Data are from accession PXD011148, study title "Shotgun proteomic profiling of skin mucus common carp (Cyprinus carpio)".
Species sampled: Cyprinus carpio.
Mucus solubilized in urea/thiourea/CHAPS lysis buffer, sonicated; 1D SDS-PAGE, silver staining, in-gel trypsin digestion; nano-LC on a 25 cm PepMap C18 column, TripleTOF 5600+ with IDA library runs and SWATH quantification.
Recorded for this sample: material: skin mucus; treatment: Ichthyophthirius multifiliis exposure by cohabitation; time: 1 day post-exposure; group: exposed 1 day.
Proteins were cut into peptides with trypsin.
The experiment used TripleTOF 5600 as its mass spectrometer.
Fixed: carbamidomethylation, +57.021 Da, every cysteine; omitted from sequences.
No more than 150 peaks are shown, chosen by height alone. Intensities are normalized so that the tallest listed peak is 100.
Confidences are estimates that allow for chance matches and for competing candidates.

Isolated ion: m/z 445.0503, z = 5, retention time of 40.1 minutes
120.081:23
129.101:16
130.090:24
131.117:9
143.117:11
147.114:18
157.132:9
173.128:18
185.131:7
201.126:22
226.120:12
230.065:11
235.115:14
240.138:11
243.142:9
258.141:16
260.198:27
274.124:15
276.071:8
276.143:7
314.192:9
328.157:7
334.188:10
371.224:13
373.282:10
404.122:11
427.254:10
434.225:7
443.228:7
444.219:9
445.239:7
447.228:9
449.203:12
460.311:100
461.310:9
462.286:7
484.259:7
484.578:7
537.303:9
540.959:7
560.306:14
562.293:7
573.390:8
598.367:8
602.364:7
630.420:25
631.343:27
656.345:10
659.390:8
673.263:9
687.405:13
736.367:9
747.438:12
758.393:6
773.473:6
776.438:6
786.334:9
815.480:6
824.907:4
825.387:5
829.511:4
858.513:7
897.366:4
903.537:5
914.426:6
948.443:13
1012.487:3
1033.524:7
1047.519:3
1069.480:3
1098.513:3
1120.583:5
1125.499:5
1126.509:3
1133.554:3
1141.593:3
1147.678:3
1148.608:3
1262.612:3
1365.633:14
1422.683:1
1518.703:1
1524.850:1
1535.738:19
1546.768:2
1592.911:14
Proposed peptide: ICDQM[Oxidation]KPHVKPGAIGISLIK 0.90
PTMs: oxidation on M5
Bonds covered: 8 of 19
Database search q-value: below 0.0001
Measured neutral mass: 2220.215 Da
Order not shown by the fragments: I1-C2, D3-V9, K10-I14
Labelled peaks:
- 147.114: y1 +K
- 260.198: y2 +I
- 373.282: y3 +L
- 460.311: y4 +S
- 573.390: y5 +I
- 630.420: y6 +G
- 274.124: b2 +IC
- 1125.499: b9
- 824.907: b15(2+)
- 129.101: y1-H2O
- 226.120: internal PGA
- 334.188: internal PHV
- 404.122: internal CDQ
- 462.286: internal KPHV
- 461.310: y4 isotope
- 1126.509: b9 isotope